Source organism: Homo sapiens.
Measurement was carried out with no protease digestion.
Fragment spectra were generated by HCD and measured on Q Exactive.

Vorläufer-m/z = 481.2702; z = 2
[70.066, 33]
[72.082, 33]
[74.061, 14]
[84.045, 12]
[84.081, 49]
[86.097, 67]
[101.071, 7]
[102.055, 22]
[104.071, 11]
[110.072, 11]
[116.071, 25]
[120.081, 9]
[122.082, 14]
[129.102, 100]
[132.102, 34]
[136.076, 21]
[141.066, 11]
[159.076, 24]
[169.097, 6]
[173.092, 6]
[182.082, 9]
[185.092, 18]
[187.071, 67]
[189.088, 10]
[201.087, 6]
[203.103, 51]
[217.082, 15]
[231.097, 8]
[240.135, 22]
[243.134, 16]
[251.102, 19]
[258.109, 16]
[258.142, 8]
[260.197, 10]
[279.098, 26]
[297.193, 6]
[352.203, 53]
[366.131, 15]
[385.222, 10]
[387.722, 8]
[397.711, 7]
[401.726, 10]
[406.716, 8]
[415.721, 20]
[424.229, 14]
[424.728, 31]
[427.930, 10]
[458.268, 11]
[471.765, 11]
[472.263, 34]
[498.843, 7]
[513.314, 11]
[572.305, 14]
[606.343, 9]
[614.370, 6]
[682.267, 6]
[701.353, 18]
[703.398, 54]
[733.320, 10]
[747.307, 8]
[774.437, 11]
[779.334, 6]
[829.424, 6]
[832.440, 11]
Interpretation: KEISRDTL
Estimated probability: 80%
Measured neutral mass: 960.526 Da
Labelled peaks:
[70.066, 33] "n/a"
[72.082, 33] "n/a"
[74.061, 14] "Imm-T"
[84.045, 12] "Imm-E-H2O"
[84.081, 49] "Imm-K-NH3"
[86.097, 67] "Imm-L/I"
[101.071, 7] "n/a"
[102.055, 22] "Imm-E"
[104.071, 11] "n/a"
[110.072, 11] "n/a"
[116.071, 25] "n/a"
[120.081, 9] "n/a"
[122.082, 14] "n/a"
[129.102, 100] "n/a"
[132.102, 34] "y1"
[136.076, 21] "n/a"
[141.066, 11] "n/a"
[159.076, 24] "n/a"
[169.097, 6] "n/a"
[173.092, 6] "n/a"
[182.082, 9] "n/a"
[185.092, 18] "n/a"
[187.071, 67] "n/a"
[189.088, 10] "n/a"
[201.087, 6] "n/a"
[203.103, 51] "n/a"
[217.082, 15] "n/a"
[231.097, 8] "n/a"
[240.135, 22] "b2-H2O"
[243.134, 16] "n/a"
[251.102, 19] "n/a"
[258.109, 16] "n/a"
[258.142, 8] "b2"
[260.197, 10] "n/a"
[279.098, 26] "n/a"
[297.193, 6] "n/a"
[352.203, 53] "n/a"
[366.131, 15] "n/a"
[385.222, 10] "n/a"
[387.722, 8] "n/a"
[397.711, 7] "n/a"
[401.726, 10] "n/a"
[406.716, 8] "b7-H2O 2+"
[415.721, 20] "b7 2+"
[424.229, 14] "n/a"
[424.728, 31] "n/a"
[427.930, 10] "n/a"
[458.268, 11] "b4"
[471.765, 11] "n/a"
[472.263, 34] "prec-H2O 2+"
[498.843, 7] "n/a"
[513.314, 11] "n/a"
[572.305, 14] "n/a"
[606.343, 9] "n/a"
[614.370, 6] "b5"
[682.267, 6] "n/a"
[701.353, 18] "n/a"
[703.398, 54] "n/a"
[733.320, 10] "n/a"
[747.307, 8] "n/a"
[774.437, 11] "n/a"
[779.334, 6] "n/a"
[829.424, 6] "n/a"
[832.440, 11] "n/a"